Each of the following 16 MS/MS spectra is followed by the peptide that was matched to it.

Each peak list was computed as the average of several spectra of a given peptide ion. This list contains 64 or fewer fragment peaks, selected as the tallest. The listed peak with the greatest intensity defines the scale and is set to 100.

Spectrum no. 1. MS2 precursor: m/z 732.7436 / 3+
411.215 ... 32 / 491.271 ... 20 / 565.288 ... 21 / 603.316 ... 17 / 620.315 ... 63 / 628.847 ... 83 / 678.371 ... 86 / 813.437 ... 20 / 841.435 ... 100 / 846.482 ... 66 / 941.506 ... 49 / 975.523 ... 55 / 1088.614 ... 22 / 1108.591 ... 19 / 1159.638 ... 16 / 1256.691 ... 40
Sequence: PLQPEIYVPALEILESSGIK
Assignment confidence: secure
Share of listed intensity explained: 91%
Fragment ions: 841.435 = b7, 678.371 = b6, 628.847 = y12²⁺, 846.482 = y8, 620.315 = y6, 975.523 = y9, 1256.691 = y12, 411.215 = int. PALE, 1088.614 = y10, 565.288 = b5, 491.271 = y5, 813.437 = a7, 1108.591 = b10, 1159.638 = y11

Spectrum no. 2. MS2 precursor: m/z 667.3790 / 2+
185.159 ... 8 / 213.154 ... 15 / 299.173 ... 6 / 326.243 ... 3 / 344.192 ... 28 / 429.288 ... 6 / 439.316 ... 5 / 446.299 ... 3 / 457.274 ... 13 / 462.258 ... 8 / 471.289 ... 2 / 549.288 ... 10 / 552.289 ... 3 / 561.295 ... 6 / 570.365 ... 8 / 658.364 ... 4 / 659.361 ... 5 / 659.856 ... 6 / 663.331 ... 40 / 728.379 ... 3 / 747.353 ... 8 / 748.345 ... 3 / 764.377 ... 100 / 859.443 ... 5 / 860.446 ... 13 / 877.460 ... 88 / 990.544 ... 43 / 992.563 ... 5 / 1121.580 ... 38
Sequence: LVMLLTNSSSIR
Assignment confidence: secure
Share of listed intensity explained: 92%
Fragment ions: 764.377 = y7, 877.460 = y8, 990.544 = y9, 663.331 = y6, 1121.580 = y10, 344.192 = b3, 213.154 = b2, 457.274 = b4, 860.446 = y8-NH3, 549.288 = y5, 747.353 = y7-NH3, 185.159 = a2, 570.365 = b5, 462.258 = y4, 561.295 = y10²⁺, 429.288 = a4, 859.443 = y8-H2O, 658.364 = precursor-H2O²⁺, 552.289 = y10-H2O²⁺, 748.345 = y7-NH3 iso1

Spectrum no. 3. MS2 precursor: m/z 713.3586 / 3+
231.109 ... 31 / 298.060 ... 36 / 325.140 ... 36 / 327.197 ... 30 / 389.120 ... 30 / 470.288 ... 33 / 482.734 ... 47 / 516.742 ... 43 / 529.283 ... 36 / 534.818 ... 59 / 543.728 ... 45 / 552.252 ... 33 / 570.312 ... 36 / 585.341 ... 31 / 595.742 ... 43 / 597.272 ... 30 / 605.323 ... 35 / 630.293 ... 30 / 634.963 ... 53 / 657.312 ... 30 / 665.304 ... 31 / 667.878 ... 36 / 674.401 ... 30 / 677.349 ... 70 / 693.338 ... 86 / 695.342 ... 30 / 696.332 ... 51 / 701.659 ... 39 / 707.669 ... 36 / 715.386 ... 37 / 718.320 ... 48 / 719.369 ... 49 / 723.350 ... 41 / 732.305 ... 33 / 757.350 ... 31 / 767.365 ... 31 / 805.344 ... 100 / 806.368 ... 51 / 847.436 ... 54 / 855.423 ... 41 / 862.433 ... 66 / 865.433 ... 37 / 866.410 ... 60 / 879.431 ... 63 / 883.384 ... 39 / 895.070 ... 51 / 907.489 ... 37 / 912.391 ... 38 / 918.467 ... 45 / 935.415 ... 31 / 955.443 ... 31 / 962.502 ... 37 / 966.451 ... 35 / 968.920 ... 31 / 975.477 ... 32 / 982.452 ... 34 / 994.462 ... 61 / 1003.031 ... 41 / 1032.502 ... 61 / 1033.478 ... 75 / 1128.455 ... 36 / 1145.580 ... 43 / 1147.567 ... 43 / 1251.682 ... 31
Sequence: LSYSEIATQLNLSDDDVVR
Assignment confidence: probable
Share of listed intensity explained: 26%
Fragment ions: 805.344 = y7, 693.338 = b6, 879.431 = y16-NH3²⁺, 1032.502 = y9, 847.436 = b8-H2O, 718.320 = y6, 918.467 = y8, 516.742 = y9²⁺, 1145.580 = y10, 723.350 = y13²⁺, 865.433 = b8, 707.669 = precursor-NH3³⁺, 470.288 = y4-H2O, 975.477 = b9-H2O

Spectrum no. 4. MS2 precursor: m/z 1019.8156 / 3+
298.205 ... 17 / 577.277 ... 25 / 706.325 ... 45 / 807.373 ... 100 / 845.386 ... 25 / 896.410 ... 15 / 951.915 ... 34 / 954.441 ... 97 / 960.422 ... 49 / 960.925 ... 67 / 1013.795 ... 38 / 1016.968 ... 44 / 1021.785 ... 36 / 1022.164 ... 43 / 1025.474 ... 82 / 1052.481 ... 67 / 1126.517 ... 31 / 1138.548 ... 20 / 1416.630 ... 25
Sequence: LIAFYDDNHISIDGDTEIAFTEDVSTR
Assignment confidence: probable
Share of listed intensity explained: 83%
Fragment ions: 807.373 = y7, 954.441 = y8, 1025.474 = y9, 1052.481 = b19²⁺, 960.925 = b17²⁺ iso1, 960.422 = b17²⁺, 706.325 = y6, 1016.968 = b18²⁺, 1013.795 = precursor-H2O³⁺, 951.915 = b17-NH3²⁺, 577.277 = y5, 845.386 = b15²⁺, 1138.548 = y10, 298.205 = b3

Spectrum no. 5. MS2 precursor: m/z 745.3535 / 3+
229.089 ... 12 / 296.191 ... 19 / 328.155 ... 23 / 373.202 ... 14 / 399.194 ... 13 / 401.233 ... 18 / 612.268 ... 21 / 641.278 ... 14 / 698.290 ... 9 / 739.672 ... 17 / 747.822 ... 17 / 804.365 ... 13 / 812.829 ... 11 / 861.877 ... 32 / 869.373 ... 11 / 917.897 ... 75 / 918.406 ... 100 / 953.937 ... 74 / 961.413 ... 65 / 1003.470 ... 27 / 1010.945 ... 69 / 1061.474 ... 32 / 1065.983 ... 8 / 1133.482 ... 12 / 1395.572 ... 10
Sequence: NNVALDIVDFGESDDEKPEK
Assignment confidence: probable
Share of listed intensity explained: 38%
Fragment ions: 953.937 = y17²⁺, 861.877 = y15²⁺, 1003.470 = y18²⁺, 328.155 = b3, 747.822 = y13²⁺, 739.672 = precursor-NH3³⁺, 373.202 = y3, 399.194 = b4, 804.365 = y14²⁺, 1133.482 = y10, 229.089 = b2, 1395.572 = y12, 698.290 = y12²⁺

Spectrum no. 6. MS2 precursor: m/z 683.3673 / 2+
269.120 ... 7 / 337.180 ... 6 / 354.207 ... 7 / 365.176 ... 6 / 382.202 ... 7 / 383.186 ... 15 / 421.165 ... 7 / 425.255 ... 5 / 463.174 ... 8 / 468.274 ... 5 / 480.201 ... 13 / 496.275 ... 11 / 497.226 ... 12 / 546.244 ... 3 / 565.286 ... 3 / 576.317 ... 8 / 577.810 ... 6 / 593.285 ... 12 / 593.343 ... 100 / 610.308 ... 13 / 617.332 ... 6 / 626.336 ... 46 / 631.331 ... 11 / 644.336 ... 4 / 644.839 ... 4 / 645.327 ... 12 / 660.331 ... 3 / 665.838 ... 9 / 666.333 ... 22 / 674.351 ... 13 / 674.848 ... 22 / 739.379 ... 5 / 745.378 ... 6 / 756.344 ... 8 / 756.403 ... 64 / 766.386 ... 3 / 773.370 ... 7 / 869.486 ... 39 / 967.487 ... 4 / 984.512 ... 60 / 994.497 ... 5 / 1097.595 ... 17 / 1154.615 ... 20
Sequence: NPGLDLYPAHLR
Assignment confidence: secure
Share of listed intensity explained: 84%
Fragment ions: 593.343 = y5, 756.403 = y6, 984.512 = y8, 626.336 = y11²⁺, 869.486 = y7, 674.848 = precursor-NH3²⁺, 1154.615 = y10, 1097.595 = y9, 383.186 = int. PGLD, 674.351 = precursor-H2O²⁺, 480.201 = b5-NH3, 610.308 = b6, 497.226 = b5, 593.285 = b6-NH3, 496.275 = int. PGLDL, 576.317 = y5-NH3, 756.344 = b7-NH3, 773.370 = b7, 269.120 = b3, 382.202 = b4, 354.207 = a4, 365.176 = b4-NH3, 745.378 = a7, 577.810 = y10²⁺, 617.332 = y11-H2O²⁺, 425.255 = y3, 739.379 = y6-NH3, 967.487 = y8-NH3

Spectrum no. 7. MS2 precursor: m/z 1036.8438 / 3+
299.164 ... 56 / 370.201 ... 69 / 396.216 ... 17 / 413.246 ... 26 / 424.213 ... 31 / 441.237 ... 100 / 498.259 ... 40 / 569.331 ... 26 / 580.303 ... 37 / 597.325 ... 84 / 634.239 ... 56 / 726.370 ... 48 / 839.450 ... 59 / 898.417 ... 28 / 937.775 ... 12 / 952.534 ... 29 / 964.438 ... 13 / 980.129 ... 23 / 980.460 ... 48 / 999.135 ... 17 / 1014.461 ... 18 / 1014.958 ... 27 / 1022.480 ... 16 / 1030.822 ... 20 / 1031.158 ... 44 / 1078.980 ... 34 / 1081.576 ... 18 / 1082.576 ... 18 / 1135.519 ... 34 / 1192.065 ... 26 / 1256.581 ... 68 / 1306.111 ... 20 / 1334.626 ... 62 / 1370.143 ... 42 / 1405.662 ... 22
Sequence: LGQAAGVELLETMGEGHVFFLFKPDC(+57.02)DK
Assignment confidence: probable
Share of listed intensity explained: 97%
Fragment ions: 441.237 = b5, 597.325 = b7, 370.201 = b4, 1256.581 = y21²⁺, 1334.626 = y23²⁺, 839.450 = b9, 634.239 = y5, 299.164 = b3, 726.370 = b8, 980.460 = y26³⁺ iso1, 1031.158 = precursor-NH3³⁺, 1370.143 = y24²⁺, 498.259 = b6, 580.303 = b7-NH3, 1078.980 = y18²⁺, 1135.519 = y19²⁺, 424.213 = b5-NH3, 952.534 = b10, 898.417 = y15²⁺, 1014.958 = y17²⁺ iso1, 1192.065 = y20²⁺, 413.246 = a5, 569.331 = a7, 980.129 = y26³⁺, 1405.662 = y25²⁺, 1306.111 = y22²⁺, 1030.822 = precursor-H2O³⁺, 1014.461 = y17²⁺, 1082.576 = b11 iso1, 1081.576 = b11, 999.135 = y27³⁺, 1022.480 = y8

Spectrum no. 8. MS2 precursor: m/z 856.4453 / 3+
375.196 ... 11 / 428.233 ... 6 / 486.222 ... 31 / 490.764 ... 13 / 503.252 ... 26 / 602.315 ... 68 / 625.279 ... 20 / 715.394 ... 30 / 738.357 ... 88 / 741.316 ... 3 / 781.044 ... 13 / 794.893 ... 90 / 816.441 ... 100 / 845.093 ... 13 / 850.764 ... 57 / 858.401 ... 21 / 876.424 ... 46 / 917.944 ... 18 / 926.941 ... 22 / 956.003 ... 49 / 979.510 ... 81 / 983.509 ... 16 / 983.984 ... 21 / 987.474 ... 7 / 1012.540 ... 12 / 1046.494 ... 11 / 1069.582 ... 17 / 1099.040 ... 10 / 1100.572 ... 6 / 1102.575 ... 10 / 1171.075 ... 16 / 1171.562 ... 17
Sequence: LISGNHLHDISSSNLYTLVQGGNK
Assignment confidence: probable
Share of listed intensity explained: 80%
Fragment ions: 816.441 = y8, 794.893 = b15²⁺, 738.357 = b14²⁺, 979.510 = y9, 602.315 = y6, 850.764 = precursor-NH3³⁺, 876.424 = b16²⁺, 486.222 = y5-NH3, 715.394 = y7, 503.252 = y5, 926.941 = b17²⁺, 917.944 = b17-H2O²⁺, 1171.562 = y22²⁺ iso1, 1171.075 = y22²⁺, 983.509 = b18²⁺, 781.044 = y22³⁺, 375.196 = y4, 1099.040 = y20²⁺, 987.474 = b9, 428.233 = b8-NH3²⁺, 1100.572 = b10

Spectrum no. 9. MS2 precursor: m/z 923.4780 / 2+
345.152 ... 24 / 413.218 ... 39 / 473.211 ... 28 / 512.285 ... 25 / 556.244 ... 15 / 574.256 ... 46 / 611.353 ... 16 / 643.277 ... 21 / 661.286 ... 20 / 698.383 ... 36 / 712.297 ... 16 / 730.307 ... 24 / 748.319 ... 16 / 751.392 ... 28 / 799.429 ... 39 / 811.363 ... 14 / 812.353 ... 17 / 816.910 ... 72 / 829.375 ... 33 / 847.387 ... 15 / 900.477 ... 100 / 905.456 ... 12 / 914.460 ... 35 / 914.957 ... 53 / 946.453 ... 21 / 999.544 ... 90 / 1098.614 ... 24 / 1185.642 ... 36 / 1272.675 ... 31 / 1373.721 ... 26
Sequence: NVMQTSSVVTTSVVTHR
Assignment confidence: secure
Share of listed intensity explained: 94%
Fragment ions: 900.477 = y8, 999.544 = y9, 816.910 = y15²⁺, 914.957 = precursor-NH3²⁺, 574.256 = b5, 799.429 = y7, 413.218 = y3, 1185.642 = y11, 698.383 = y6, 914.460 = precursor-H2O²⁺, 829.375 = b8-H2O, 1272.675 = y12, 751.392 = y14²⁺, 473.211 = b4, 1373.721 = y13, 512.285 = y4, 730.307 = b7-H2O, 1098.614 = y10, 345.152 = b3, 643.277 = b6-H2O, 946.453 = b9, 661.286 = b6, 611.353 = y5, 748.319 = b7, 847.387 = b8, 556.244 = b5-H2O

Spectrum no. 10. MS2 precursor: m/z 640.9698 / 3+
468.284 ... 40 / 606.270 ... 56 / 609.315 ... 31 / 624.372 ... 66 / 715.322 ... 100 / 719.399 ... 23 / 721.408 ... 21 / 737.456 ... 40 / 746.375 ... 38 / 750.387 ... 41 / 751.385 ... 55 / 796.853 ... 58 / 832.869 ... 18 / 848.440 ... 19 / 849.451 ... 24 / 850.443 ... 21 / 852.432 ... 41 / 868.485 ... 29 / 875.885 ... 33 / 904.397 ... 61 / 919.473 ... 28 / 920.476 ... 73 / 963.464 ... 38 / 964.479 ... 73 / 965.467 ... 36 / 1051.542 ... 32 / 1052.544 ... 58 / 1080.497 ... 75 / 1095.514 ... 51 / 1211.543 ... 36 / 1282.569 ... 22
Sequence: LGSAYFAMGNYHDALYK
Assignment confidence: secure
Share of listed intensity explained: 38%
Fragment ions: 715.322 = y12²⁺, 1080.497 = y9, 904.397 = y16²⁺, 796.853 = y13²⁺, 606.270 = y10²⁺, 746.375 = y6, 1211.543 = y10, 875.885 = y15²⁺, 609.315 = y5, 1282.569 = y11

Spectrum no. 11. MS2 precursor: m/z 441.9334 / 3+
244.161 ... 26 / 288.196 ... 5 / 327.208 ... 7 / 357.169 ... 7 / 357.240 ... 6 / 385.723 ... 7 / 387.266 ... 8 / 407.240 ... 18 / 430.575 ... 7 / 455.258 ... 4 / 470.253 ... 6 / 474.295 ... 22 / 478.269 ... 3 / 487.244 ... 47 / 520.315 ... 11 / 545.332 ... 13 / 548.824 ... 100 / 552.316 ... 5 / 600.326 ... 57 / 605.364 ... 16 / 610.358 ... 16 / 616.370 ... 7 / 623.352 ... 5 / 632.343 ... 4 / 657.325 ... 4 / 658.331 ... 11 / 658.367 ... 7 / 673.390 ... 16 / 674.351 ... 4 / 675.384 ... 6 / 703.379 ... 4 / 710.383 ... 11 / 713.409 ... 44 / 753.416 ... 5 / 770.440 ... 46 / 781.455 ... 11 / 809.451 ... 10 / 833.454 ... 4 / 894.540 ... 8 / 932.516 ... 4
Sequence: NLGLRPGAASVIR
Assignment confidence: secure
Share of listed intensity explained: 45%
Fragment ions: 548.824 = y11²⁺, 770.440 = y8, 474.295 = y4, 605.364 = y12²⁺, 673.390 = y7, 545.332 = y5, 520.315 = y10²⁺, 387.266 = y3, 327.208 = int. GLR, 385.723 = y8²⁺, 616.370 = y6, 753.416 = y8-NH3, 288.196 = y2, 833.454 = b9-NH3, 455.258 = y9-NH3²⁺

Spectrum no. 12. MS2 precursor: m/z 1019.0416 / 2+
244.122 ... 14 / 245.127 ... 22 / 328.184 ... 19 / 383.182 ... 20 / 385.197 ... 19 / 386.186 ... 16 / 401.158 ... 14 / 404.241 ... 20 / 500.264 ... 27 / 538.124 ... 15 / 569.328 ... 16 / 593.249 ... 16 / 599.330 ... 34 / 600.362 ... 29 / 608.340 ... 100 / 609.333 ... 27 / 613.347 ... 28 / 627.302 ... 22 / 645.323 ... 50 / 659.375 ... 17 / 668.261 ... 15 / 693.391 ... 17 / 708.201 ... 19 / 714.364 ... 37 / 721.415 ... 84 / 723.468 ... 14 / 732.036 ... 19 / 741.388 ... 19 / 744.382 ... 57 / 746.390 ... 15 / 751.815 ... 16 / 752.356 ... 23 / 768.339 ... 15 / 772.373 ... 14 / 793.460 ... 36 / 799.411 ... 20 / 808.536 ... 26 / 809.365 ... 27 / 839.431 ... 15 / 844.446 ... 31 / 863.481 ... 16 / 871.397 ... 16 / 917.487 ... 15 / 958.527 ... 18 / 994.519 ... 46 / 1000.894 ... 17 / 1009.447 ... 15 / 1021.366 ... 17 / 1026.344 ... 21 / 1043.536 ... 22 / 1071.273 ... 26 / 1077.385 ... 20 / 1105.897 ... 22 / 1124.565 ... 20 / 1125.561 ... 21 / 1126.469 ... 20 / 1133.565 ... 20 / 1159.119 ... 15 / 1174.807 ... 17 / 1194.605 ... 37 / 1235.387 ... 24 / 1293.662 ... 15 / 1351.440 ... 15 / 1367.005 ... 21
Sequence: MISAIEVVAEMAAIGFGLSK
Assignment confidence: probable
Share of listed intensity explained: 37%
Fragment ions: 608.340 = y6, 721.415 = y7, 744.382 = b7, 645.323 = b6, 994.519 = y10, 1194.605 = y12, 844.446 = y17-H2O²⁺, 609.333 = y6 iso1, 627.302 = b6-H2O, 245.127 = b2, 1043.536 = b10, 404.241 = y4, 328.184 = int. EVV, 863.481 = y9, 1293.662 = y13

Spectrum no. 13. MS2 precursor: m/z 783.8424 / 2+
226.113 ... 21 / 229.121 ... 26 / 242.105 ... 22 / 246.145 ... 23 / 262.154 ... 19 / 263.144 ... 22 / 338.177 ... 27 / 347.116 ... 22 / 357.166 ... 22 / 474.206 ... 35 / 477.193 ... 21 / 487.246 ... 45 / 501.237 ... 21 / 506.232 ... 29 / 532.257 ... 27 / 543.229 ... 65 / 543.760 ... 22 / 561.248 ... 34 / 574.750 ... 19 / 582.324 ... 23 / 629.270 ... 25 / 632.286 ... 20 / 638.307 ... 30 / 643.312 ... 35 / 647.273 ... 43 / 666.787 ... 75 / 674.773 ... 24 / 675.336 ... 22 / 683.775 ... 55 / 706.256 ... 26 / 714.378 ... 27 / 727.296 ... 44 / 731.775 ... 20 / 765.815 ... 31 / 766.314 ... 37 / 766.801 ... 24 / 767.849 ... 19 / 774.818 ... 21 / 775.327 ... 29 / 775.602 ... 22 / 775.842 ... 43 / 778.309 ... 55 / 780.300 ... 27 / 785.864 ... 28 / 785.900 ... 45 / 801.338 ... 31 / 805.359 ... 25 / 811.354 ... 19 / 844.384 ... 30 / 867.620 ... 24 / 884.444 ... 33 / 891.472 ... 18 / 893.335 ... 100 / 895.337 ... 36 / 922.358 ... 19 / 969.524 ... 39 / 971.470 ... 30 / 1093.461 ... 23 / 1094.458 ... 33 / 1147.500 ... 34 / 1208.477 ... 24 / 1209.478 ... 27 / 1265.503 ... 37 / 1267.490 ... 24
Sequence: LSTGDSLDMC(+57.02)PQDK
Assignment confidence: secure
Share of listed intensity explained: 37%
Fragment ions: 893.335 = y7, 543.229 = b6-H2O, 778.309 = y6, 683.775 = y12²⁺, 487.246 = y4, 727.296 = y13²⁺, 647.273 = y5, 775.842 = precursor-NH3²⁺ iso1, 1265.503 = y11, 474.206 = b5, 561.248 = b6, 775.327 = precursor-NH3²⁺, 1209.478 = y10 iso1, 629.270 = y5-H2O, 1208.477 = y10, 674.773 = y12-H2O²⁺, 1093.461 = y9, 774.818 = precursor-H2O²⁺

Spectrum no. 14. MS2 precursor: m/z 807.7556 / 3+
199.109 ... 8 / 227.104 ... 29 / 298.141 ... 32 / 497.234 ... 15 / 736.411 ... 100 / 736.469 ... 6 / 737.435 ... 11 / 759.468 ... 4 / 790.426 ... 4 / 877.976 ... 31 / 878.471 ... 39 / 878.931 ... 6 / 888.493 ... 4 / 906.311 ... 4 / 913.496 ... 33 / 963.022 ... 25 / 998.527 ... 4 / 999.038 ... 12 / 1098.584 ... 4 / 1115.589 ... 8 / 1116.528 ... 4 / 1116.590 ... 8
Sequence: PEAGAAVAPADPELPPPREPVGGAR
Assignment confidence: probable
Share of listed intensity explained: 85%
Fragment ions: 736.411 = y14²⁺, 878.471 = y17²⁺ iso1, 913.496 = y18²⁺, 298.141 = b3, 877.976 = y17²⁺, 227.104 = b2, 963.022 = y19²⁺, 497.234 = b6, 199.109 = a2, 1115.589 = y11-NH3, 1116.590 = y11-NH3 iso1, 998.527 = y20²⁺

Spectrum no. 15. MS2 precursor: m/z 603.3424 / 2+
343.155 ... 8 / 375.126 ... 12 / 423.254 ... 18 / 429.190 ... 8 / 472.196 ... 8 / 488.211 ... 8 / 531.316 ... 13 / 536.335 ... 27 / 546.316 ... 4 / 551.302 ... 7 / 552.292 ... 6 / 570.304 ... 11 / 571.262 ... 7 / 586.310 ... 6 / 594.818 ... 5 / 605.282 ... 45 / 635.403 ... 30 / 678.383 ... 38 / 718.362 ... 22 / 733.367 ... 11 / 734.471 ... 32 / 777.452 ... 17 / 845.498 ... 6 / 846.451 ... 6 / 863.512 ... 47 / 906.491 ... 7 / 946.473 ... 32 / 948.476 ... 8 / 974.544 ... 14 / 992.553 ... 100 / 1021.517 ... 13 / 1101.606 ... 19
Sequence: NVEEVVLYLK
Assignment confidence: secure
Share of listed intensity explained: 57%
Fragment ions: 992.553 = y8, 863.512 = y7, 946.473 = b8, 734.471 = y6, 635.403 = y5, 536.335 = y4, 423.254 = y3, 974.544 = y8-H2O, 343.155 = b3, 472.196 = b4, 571.262 = b5, 845.498 = y7-H2O, 594.818 = precursor-NH3²⁺, 546.316 = y9²⁺

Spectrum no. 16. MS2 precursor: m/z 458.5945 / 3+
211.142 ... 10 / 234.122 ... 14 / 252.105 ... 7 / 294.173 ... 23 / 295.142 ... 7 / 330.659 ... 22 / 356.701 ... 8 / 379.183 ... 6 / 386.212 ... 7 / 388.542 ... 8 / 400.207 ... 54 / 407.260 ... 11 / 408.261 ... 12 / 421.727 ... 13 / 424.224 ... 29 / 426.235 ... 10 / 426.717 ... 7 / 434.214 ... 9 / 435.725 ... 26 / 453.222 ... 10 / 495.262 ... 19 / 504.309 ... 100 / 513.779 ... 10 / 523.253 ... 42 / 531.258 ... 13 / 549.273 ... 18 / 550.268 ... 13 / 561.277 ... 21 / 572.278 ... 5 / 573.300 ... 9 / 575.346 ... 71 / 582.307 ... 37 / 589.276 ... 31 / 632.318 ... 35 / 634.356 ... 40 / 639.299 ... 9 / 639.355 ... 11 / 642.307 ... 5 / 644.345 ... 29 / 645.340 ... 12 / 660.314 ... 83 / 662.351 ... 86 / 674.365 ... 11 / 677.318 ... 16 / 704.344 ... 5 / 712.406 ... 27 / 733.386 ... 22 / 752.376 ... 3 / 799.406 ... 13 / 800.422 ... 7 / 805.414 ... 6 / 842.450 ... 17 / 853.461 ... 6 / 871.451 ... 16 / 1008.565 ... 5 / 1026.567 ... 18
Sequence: PIHGGSLHAPLFK
Assignment confidence: secure
Share of listed intensity explained: 58%
Fragment ions: 504.309 = y4, 662.351 = b7, 575.346 = y5, 400.207 = b8²⁺, 634.356 = a7, 582.307 = y11²⁺, 644.345 = b7-H2O, 712.406 = y6, 435.725 = b9²⁺, 294.173 = y2, 549.273 = b6, 1026.567 = y10, 531.258 = b6-H2O, 799.406 = b8, 550.268 = b6 iso1, 645.340 = b7-H2O iso1, 407.260 = y3, 211.142 = b2, 426.235 = y12³⁺, 513.779 = y10²⁺, 573.300 = y11-H2O²⁺, 388.542 = y11³⁺, 356.701 = y6²⁺, 426.717 = b9-H2O²⁺, 252.105 = int. HGG, 800.422 = b8 iso1, 1008.565 = y10-H2O

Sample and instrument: Material from Zea mays was analysed. Spectra were acquired by CID fragmentation.